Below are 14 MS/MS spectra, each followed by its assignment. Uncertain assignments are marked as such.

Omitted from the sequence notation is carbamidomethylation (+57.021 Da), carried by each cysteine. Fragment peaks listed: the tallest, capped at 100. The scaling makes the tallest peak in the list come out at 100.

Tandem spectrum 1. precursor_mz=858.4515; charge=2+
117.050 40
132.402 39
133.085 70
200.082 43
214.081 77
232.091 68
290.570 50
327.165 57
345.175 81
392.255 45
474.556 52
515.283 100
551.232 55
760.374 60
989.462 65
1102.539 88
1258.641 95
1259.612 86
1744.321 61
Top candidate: [+43.0058]-STLLGVLTQGELDNGR (about even)
Interpreted peaks:
- b2-H2O, 214.081
- b2, 232.091
- b3-H2O, 327.165
- b3, 345.175
- b5, 515.283
- y9, 989.462
- y10, 1102.539
- y12, 1258.641

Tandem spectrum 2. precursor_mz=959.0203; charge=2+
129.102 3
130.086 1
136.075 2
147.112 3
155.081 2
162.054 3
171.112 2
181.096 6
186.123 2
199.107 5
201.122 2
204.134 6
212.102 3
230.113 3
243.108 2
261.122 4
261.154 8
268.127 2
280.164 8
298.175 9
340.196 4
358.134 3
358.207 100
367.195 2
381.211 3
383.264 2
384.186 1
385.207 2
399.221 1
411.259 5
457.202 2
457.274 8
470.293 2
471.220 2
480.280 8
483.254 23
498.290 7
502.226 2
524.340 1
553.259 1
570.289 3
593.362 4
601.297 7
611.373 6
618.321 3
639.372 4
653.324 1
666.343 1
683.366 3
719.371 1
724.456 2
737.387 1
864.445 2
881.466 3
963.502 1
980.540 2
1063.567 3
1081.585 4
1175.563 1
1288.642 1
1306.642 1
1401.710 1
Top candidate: none found

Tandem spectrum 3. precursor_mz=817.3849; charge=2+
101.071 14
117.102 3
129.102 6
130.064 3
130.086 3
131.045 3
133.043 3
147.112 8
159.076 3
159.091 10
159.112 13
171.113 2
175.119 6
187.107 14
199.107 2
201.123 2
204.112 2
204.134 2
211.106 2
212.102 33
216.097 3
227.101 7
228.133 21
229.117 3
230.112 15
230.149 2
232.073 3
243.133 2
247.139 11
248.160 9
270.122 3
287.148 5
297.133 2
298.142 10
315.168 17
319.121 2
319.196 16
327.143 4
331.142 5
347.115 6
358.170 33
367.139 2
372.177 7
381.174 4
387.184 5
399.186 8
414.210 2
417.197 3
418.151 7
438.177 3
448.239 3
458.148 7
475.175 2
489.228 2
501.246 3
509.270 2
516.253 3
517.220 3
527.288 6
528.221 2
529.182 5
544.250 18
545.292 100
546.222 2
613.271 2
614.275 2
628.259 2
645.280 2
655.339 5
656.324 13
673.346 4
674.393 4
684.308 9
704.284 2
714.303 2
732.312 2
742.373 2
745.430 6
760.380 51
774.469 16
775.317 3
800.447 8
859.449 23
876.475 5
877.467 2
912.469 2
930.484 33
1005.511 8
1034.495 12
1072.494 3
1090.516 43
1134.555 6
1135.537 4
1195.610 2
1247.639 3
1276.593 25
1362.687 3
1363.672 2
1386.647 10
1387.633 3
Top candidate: [+43.0058]-SVQWCAVSQPEATK (highly likely)
Modifications: carbamylation on the N-terminus; Chemical formula: C69H108N20O24S; Monoisotopic mass: 1632.7566 Da; Matched intensity: 74%; Cleavages seen: 13 of 13; Source protein: Lactotransferrin (LTF, P02788)
Interpreted peaks:
- Imm-Q, 101.071
- y1-H2O, 129.102
- y1-NH3, 130.086
- b1, 131.045
- Imm-C(cam), 133.043
- y1, 147.112
- Imm-W, 159.091
- int. VS-CO, 159.112
- int. AV, 171.113
- int. VS, 187.107
- int. PE-CO, 199.107
- b2-H2O, 212.102
- int. SQ, 216.097
- int. PE, 227.101
- int. VQ, 228.133
- b2, 230.112
- y2-H2O, 230.149
- int. CA, 232.073
- y2, 248.160
- int. VSQ, 315.168
- int. WC-CO, 319.121
- y3, 319.196
- int. CAV, 331.142
- int. WC, 347.115
- b3, 358.170
- y7-NH3^2, 372.177
- int. PEAT, 399.186
- int. VQW, 414.210
- int. WCA, 418.151
- y4, 448.239
- int. QWC, 475.175
- a4, 516.253
- int. WCAV, 517.220
- b4, 544.250
- y5, 545.292
- y6-H2O, 655.339
- y6-NH3, 656.324
- y6, 673.346
- b5, 704.284
- y7-H2O, 742.373
- y7, 760.380
- b6, 775.317
- y8, 859.449
- y9-H2O, 912.469
- y9, 930.484
- y10, 1090.516
- y11, 1276.593
- y12-H2O, 1386.647
- y12-NH3, 1387.633

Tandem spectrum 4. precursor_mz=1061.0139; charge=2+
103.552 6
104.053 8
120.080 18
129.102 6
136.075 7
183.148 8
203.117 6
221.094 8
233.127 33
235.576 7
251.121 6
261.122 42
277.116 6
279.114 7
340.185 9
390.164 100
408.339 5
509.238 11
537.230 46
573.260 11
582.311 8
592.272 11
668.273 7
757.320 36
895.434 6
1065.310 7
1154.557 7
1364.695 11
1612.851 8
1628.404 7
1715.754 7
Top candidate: [+43.0058]-TNGKEPELLEPIPYEFMA (less likely)
Interpreted peaks:
- Imm-M, 104.053
- Imm-F, 120.080
- Imm-Y, 136.075
- y2, 221.094
- int. PEL, 340.185
- int. PYE, 390.164
- int. PYEF, 537.230
- b5, 573.260
- int. PELLE, 582.311
- int. PYEFM, 668.273
- y6, 757.320
- b10, 1154.557
- b12, 1364.695

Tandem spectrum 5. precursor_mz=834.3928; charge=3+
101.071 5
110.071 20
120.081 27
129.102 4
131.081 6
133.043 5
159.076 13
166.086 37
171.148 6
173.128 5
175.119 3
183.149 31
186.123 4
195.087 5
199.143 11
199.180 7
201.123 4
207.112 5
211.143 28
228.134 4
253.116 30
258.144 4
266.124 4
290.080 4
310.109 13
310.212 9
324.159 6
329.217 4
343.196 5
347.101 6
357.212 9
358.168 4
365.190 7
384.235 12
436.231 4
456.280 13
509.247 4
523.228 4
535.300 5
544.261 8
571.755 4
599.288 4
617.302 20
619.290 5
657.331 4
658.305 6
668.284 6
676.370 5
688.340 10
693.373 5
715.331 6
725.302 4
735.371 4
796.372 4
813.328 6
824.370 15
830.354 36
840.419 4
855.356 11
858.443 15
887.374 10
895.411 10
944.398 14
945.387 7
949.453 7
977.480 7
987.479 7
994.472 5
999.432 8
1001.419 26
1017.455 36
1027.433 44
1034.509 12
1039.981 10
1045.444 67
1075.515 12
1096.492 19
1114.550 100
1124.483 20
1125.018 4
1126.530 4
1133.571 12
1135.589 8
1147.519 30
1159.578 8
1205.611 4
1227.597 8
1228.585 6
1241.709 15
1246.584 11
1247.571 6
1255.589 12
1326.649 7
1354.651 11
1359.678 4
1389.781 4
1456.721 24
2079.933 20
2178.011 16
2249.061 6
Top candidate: RGGICNGDGGTPLVCEGLAHGVASF (almost certain)
Modifications: only the fixed ones; Chemical formula: C104H165N33O35S2; Monoisotopic mass: 2500.1587 Da; Matched intensity: 61%; Cleavages seen: 19 of 24; Source protein: Azurocidin (AZU1, P20160); Cleavage: one end was not made by the enzyme
Interpreted peaks:
- Imm-H, 110.071
- Imm-F, 120.081
- int. GT-CO, 131.081
- Imm-C(cam), 133.043
- int. GT, 159.076
- y1, 166.086
- int. PL-CO, 183.149
- int. HG, 195.087
- int. PL, 211.143
- int. GGI, 228.134
- y2, 253.116
- int. VAS, 258.144
- int. AHG, 266.124
- int. CE, 290.080
- int. PLV, 310.212
- y3, 324.159
- int. CEG, 347.101
- b7^2, 358.168
- int. AHGV, 365.190
- b4, 384.235
- b11^2, 523.228
- b5, 544.261
- b12^2, 571.755
- y6-H2O, 599.288
- y6, 617.302
- b13-H2O^2, 619.290
- b6, 658.305
- y7, 688.340
- b7, 715.331
- b8-NH3, 813.328
- b8, 830.354
- y9, 858.443
- b9, 887.374
- b10, 944.398
- y10, 987.479
- a11, 1017.455
- b11-H2O, 1027.433
- b21^2, 1039.981
- b11, 1045.444
- b12-H2O, 1124.483
- b23^2, 1125.018
- y11, 1147.519
- y12-H2O, 1228.585
- y12, 1246.584
- b13, 1255.589
- a14, 1326.649
- b14, 1354.651
- y13, 1359.678
- y14, 1456.721
- b22, 2178.011
- b23, 2249.061

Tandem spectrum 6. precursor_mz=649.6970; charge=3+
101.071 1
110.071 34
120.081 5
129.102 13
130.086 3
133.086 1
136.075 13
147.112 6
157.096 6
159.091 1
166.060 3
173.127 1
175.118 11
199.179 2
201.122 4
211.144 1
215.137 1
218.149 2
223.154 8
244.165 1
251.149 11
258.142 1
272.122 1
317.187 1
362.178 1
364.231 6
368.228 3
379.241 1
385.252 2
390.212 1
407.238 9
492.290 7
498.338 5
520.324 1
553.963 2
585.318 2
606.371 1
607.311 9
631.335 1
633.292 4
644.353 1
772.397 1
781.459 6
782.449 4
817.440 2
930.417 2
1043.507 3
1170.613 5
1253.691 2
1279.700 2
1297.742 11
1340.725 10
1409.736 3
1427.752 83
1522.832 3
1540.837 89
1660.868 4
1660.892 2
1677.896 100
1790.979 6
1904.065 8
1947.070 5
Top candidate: [+43.0058]-LIHLSSTQSRPGEIPLR (highly likely)
Modifications: carbamylation on the N-terminus; Chemical formula: C84H143N27O26; Monoisotopic mass: 1946.0698 Da; Matched intensity: 79%; Cleavages seen: 10 of 16; Source protein: Protein SLFN14 (SLFN14, P0C7P3)
Interpreted peaks:
- Imm-Q, 101.071
- Imm-H, 110.071
- a1, 129.102
- b1, 157.096
- int. LS-CO, 173.127
- y1, 175.118
- int. LS, 201.122
- int. IP, 211.144
- int. IH-CO, 223.154
- int. IH, 251.149
- int. IHL, 364.231
- y3-NH3, 368.228
- a3, 379.241
- y3, 385.252
- b3, 407.238
- y4, 498.338
- b4, 520.324
- y7, 781.459
- y11, 1253.691
- y12, 1340.725
- y13-H2O, 1409.736
- y13, 1427.752
- y14-H2O, 1522.832
- y14, 1540.837
- y15-NH3, 1660.868
- y15, 1677.896
- y16, 1790.979
- precursor, 1947.070

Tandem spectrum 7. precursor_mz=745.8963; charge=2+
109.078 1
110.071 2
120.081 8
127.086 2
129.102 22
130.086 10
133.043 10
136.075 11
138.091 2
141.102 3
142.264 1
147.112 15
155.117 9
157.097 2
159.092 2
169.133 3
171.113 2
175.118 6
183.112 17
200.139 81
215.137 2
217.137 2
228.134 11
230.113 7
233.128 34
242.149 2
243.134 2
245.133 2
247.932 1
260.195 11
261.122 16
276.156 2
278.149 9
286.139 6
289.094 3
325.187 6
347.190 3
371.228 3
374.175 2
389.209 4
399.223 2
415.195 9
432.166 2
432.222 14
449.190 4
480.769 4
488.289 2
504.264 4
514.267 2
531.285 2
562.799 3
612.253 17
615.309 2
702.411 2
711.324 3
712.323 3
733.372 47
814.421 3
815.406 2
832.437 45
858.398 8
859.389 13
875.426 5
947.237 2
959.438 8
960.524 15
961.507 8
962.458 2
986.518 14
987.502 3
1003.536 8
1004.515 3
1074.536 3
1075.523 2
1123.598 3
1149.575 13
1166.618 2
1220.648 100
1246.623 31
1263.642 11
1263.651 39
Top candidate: NLPYK[+43.0058]VTQDELK (highly likely)
Modifications: carbamylation on K5; Chemical formula: C66H107N17O22; Monoisotopic mass: 1489.7777 Da; Matched intensity: 56%; Cleavages seen: 8 of 11; Source protein: Nucleolin (NCL, P19338)
Interpreted peaks:
- y1-H2O, 129.102
- y1-NH3, 130.086
- Imm-Y, 136.075
- y1, 147.112
- a2, 200.139
- int. EL-CO, 215.137
- b2, 228.134
- int. TQ, 230.113
- int. PY-CO, 233.128
- int. EL, 243.134
- y2, 260.195
- int. PY, 261.122
- b3, 325.187
- y3-H2O, 371.228
- int. PYK[+43.0058], 432.222
- y4, 504.264
- y6, 733.372
- y7-H2O, 814.421
- y7-NH3, 815.406
- y7, 832.437
- y8-NH3, 986.518
- y8, 1003.536
- y9-NH3, 1149.575
- y10-NH3, 1246.623
- y10, 1263.651

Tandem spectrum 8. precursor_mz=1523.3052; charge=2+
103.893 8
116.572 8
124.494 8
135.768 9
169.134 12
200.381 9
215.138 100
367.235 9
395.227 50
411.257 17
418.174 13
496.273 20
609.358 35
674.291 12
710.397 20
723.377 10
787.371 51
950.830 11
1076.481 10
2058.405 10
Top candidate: AM[+15.9949]QAAGQIPATALLPTMTPDGLAVTPTPVPV (about even)
Interpreted peaks:
- y2, 215.138
- int. PTPV, 395.227
- y4, 411.257
- b4, 418.174
- y6, 609.358
- b7, 674.291
- y7, 710.397
- b8-CH4SO, 723.377
- b8, 787.371

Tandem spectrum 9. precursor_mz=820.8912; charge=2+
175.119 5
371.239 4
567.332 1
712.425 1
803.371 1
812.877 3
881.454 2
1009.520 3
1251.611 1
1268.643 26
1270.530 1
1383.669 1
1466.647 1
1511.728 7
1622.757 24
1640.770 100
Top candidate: EGADNQGAGEQGRPVR (highly likely)
Modifications: none; Chemical formula: C64H105N25O26; Monoisotopic mass: 1639.7663 Da; Matched intensity: 84%; Cleavages seen: 6 of 15; Source protein: Y-box-binding protein 1 (YBX1, P67809); Cleavage: one end was not made by the enzyme
Interpreted peaks:
- y1, 175.119
- y3, 371.239
- y5-NH3, 567.332
- y6, 712.425
- y8-NH3, 881.454
- y10-NH3, 1009.520
- y12-NH3, 1251.611
- y12, 1268.643
- b13, 1270.530
- y13, 1383.669
- b15, 1466.647
- y15, 1511.728
- precursor, 1640.770

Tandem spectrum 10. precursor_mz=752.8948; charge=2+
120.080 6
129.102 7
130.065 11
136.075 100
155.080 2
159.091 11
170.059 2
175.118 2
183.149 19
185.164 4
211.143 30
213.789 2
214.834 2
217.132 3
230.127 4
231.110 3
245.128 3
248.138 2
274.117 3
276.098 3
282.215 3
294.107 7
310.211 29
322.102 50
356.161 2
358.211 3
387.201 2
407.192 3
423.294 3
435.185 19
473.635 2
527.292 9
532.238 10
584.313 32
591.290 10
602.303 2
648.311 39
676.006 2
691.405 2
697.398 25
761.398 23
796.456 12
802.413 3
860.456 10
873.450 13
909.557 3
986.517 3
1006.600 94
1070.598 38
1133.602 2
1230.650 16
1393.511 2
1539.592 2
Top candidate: [+43.0058]-DYLPLVLGPTAM[+15.9949]R (highly likely)
Modifications: carbamylation on the N-terminus and oxidation on M12; Chemical formula: C67H109N17O20S; Monoisotopic mass: 1503.7756 Da; Matched intensity: 80%; Cleavages seen: 8 of 12; Source protein: Myeloperoxidase (MPO, P05164)
Interpreted peaks:
- Imm-Y, 136.075
- int. GP, 155.080
- y1, 175.118
- int. LP-CO, 183.149
- int. LP, 211.143
- a2, 294.107
- int. PLV, 310.211
- b2, 322.102
- a3, 407.192
- int. LPLV, 423.294
- b3, 435.185
- y10-NH3^2, 527.292
- b4, 532.238
- y6-CH4SO, 584.313
- y5, 591.290
- y6, 648.311
- y7-CH4SO, 697.398
- y7, 761.398
- y8, 860.456
- y10-CH4SO, 1006.600
- y10, 1070.598

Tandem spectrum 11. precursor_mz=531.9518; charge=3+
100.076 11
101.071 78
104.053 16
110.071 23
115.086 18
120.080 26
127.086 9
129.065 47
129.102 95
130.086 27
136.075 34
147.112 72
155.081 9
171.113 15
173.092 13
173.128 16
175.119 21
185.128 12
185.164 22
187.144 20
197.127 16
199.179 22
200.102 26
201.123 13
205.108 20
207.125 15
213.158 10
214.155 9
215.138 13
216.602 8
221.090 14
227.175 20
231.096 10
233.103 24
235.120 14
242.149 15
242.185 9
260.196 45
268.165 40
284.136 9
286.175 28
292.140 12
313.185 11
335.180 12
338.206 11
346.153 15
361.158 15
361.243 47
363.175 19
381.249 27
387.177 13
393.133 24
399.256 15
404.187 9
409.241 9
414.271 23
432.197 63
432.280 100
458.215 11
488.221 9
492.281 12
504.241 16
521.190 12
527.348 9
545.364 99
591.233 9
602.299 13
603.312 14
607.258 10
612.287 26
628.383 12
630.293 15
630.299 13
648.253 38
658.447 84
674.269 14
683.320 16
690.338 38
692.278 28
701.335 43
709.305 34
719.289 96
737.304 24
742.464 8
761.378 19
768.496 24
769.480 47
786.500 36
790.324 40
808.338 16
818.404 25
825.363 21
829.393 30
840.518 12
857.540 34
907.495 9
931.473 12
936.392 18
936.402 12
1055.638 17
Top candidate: AGPH[+15.9949]CPTAQLIATLK (about even); or AGP[+15.9949]HCPTAQLIATLK (less likely); or AGPHCP[+15.9949]TAQLIATLK (less likely)
Same sequence; the site is what is uncertain.
Interpreted peaks for the leading candidate:
- a2, 101.071
- Imm-H, 110.071
- int. GP-CO, 127.086
- b2, 129.065
- y1-H2O, 129.102
- y1-NH3, 130.086
- y1, 147.112
- int. GP, 155.081
- int. TA, 173.092
- int. IA, 185.128
- int. TL-CO, 187.144
- int. TL-H2O, 197.127
- int. LI-CO, 199.179
- int. AQ, 200.102
- int. QL-CO, 214.155
- int. TL, 215.138
- int. LI, 227.175
- int. QL, 242.149
- y2-H2O, 242.185
- y2, 260.196
- int. IAT-H2O, 268.165
- int. IAT, 286.175
- int. AQL, 313.185
- b4-H2O, 361.158
- y3, 361.243
- int. LIAT, 399.256
- y4-H2O, 414.271
- y4, 432.280
- b5-H2O, 521.190
- y5-H2O, 527.348
- y5, 545.364
- y6, 658.447
- a7, 709.305
- b7-H2O, 719.289
- b7, 737.304
- y7-H2O, 768.496
- y7-NH3, 769.480
- y7, 786.500
- b8-H2O, 790.324
- b8, 808.338
- y8-NH3, 840.518
- y8, 857.540
- b9, 936.402
- y10, 1055.638

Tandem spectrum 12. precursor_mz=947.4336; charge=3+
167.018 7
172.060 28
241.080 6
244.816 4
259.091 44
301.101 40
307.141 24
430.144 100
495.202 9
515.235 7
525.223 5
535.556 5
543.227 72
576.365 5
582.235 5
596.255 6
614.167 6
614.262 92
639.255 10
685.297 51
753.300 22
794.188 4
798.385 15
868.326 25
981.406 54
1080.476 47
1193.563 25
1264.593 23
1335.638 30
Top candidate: ALQLN[+0.9840]ELTM[+15.9949]DDDTAVLVIDNGSGMCK (more likely than not); or ALQ[+0.9840]LNELTM[+15.9949]DDDTAVLVIDNGSGMCK (less likely)
Interpreted peaks for the leading candidate:
- y2, 307.141
- y4, 495.202
- y5, 582.235
- y6, 639.255
- y7, 753.300
- y8, 868.326
- y9, 981.406
- y10, 1080.476
- y11, 1193.563

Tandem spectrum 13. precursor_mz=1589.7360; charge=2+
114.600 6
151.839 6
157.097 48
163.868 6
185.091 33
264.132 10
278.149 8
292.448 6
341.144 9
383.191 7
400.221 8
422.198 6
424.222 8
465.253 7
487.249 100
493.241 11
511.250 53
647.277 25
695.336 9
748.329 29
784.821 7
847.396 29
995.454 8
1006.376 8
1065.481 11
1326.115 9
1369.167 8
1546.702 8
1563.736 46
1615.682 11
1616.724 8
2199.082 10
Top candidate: SPPTQPSPASDSGSGYVPGSVSAAFVTCPNEK (highly likely)
Modifications: only the fixed ones; Chemical formula: C136H208N36O50S; Monoisotopic mass: 3177.4561 Da; Matched intensity: 77%; Cleavages seen: 10 of 31; Source protein: Protein CutA (CUTA, O60888); Cleavage: one end was not made by the enzyme
Interpreted peaks:
- a2, 157.097
- b2, 185.091
- b3-H2O, 264.132
- int. PNE, 341.144
- b4, 383.191
- y4, 487.249
- b5-H2O, 493.241
- b5, 511.250
- y5, 647.277
- b7, 695.336
- y6, 748.329
- y7, 847.396
- b11, 1065.481
- y15-NH3, 1546.702
- y15, 1563.736

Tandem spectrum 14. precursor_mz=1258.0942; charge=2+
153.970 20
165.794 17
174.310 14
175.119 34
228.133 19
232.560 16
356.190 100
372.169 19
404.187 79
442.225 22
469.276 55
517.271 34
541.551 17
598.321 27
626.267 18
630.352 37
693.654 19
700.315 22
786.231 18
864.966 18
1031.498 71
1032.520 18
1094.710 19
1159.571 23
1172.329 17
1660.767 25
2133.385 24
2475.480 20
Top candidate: [+43.0058]-IAQLEEELEEEQGNTELINDR (highly likely)
Modifications: carbamylation on the N-terminus; Chemical formula: C103H167N29O44; Monoisotopic mass: 2514.1722 Da; Matched intensity: 64%; Cleavages seen: 10 of 20; Source protein: Myosin-9 (MYH9, P35579)
Interpreted peaks:
- y1, 175.119
- b2, 228.133
- b3, 356.190
- y3, 404.187
- int. AQLE, 442.225
- b4, 469.276
- y4, 517.271
- b5, 598.321
- y5, 630.352
- y12-H2O^2, 700.315
- y9, 1031.498
- y10, 1159.571

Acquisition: The sample was sourced from Homo sapiens. Affinity-based chemoproteomics was used to find protein targets of the G9a/GLP inhibitor UNC0638 and its inactive control UNC0737. A biotinylated UNC0638 analogue on streptavidin beads enriched binders from MCF7 or PBMC lysates pre-incubated with DMSO, UNC0638 or UNC0737 as competitors. The peptides come from proteins digested with trypsin. The instrument in this experiment was Q Exactive. These are deconvoluted peaks, so an ion of higher charge, the precursor included, can appear at its 1+ m/z.